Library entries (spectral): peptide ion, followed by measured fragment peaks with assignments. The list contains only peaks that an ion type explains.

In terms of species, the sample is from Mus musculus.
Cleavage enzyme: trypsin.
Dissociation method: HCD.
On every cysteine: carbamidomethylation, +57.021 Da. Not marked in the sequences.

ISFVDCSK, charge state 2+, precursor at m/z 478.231
```
(72.081,196) imm. V;
(84.081,147) imm. K-NH3;
(86.097,999) imm. L/I;
(120.081,429) imm. F;
(129.102,267) y(1)-H2O;
(130.087,80) y(1)-NH3;
(147.113,142) y(1);
(173.128,157) a(2);
(201.123,113) b(2);
(207.113,54) SF-CO internal;
(234.145,69) y(2);
(235.109,57) SF internal;
(394.176,86) y(3);
(509.199,92) y(4);
(608.268,69) y(5);
(755.332,61) y(6);
(842.367,70) y(7)
```
P(correct): 99%